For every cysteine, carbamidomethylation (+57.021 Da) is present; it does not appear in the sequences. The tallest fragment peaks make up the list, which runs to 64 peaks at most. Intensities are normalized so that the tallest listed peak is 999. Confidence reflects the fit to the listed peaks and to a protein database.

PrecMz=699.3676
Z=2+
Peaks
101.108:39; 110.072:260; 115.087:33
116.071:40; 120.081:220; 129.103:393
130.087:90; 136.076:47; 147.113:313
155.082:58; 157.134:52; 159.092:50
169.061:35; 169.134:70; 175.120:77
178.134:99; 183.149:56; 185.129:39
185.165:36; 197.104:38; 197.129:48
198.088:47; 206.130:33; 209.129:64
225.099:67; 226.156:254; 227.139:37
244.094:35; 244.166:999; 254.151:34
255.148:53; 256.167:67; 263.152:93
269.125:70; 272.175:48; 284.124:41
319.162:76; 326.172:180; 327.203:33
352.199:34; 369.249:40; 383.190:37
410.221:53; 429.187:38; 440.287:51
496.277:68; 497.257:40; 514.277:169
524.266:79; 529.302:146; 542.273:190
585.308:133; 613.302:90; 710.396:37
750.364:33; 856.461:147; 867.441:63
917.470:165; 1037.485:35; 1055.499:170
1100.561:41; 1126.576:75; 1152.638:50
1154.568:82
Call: LGFSHPVEMGVPK 99%
Chemical formula: C64H100N16O17S; Monoisotopic mass: 1396.7173 Da; Mass error: +2.4 ppm; Intensity explained: 65%; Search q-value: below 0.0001; Taxon: Neurospora crassa; Precursor neutral mass: 1396.721 Da
Fragment annotation: 147.113 = y1, 244.166 = y2, 856.461 = y8, 542.273 = b5, 867.441 = b8, 1055.499 = b10, 1154.568 = b11, 129.103 = y1-H2O, 130.087 = y1-NH3, 226.156 = y2-H2O, 227.139 = y2-NH3, 524.266 = b5-H2O, 1037.485 = b10-H2O, 514.277 = a5, 1126.576 = a11, 169.134 = internal PV-CO, 197.104 = internal SH-CO, 197.129 = internal PV, 225.099 = internal SH, 254.151 = internal GVP, 326.172 = internal PVE, 429.187 = internal GFSH, 613.302 = internal PVEMGV, 101.108 = imm(K), 110.072 = imm(H), 120.081 = imm(F)

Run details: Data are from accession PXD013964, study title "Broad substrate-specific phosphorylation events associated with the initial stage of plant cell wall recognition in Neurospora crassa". Sample species: Neurospora crassa. Experimental condition: strain: FGSC 2489; genotype: wild type; medium: Vogel's salts, pre-grown on 2% sucrose; treatment: D-xylose; dose: 2 mM; time: 2 minute. Protease for the digest: trypsin. Source instrument: Q Exactive.